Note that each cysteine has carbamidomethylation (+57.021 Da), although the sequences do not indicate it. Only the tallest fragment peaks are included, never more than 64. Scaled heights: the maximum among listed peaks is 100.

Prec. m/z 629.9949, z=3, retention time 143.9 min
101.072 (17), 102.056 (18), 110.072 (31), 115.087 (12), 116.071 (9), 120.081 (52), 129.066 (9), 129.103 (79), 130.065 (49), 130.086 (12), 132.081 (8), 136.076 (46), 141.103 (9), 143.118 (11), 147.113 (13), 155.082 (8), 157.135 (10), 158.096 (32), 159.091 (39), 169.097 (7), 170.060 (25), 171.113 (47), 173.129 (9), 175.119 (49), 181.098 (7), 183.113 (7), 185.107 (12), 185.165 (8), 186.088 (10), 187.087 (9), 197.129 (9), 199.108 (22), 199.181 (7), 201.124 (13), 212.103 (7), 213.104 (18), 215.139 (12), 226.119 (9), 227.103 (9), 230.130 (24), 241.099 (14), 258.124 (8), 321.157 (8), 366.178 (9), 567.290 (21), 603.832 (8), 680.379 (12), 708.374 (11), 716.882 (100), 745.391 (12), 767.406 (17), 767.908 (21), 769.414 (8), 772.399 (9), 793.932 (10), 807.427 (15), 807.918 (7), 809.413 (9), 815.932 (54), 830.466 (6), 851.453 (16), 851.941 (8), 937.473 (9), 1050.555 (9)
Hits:
* WAPTPERLQELSAAYR (confidence 99%)
Chemical formula: C85H130N24O25
Precursor error: -0.5 ppm
Protein match: mRNA (2'-O-methyladenosine-N(6)-)-methyltransferase (PCIF1, Q9H4Z3)
Taxon: Homo sapiens
Precursor neutral mass: 1886.963 Da
Fragment annotation:
imm. Q: 101.072
imm. E: 102.056
imm. Y: 136.076
imm. W: 159.091
y1: 175.119
a2: 230.130
b2: 258.124
y2-NH3: 321.157
y5: 567.290
y10 2+: 603.832
y6: 680.379
y12-NH3 2+: 708.374
y12 2+: 716.882
y13 2+: 767.406
y13 2+ 13C: 767.908
y14-NH3 2+: 807.427
y7: 809.413
y14 2+: 815.932
y15 2+: 851.453
y8: 937.473
y9: 1050.555

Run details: Taxon: Homo sapiens. Sample conditions: material: peripheral blood mononuclear cells; treatment: inflammatory stimulation; extract: cytoplasmic protein fraction; method: Q Exactive, shotgun LC-MS/MS. The proteins had been digested by trypsin. Fragmentation used: HCD.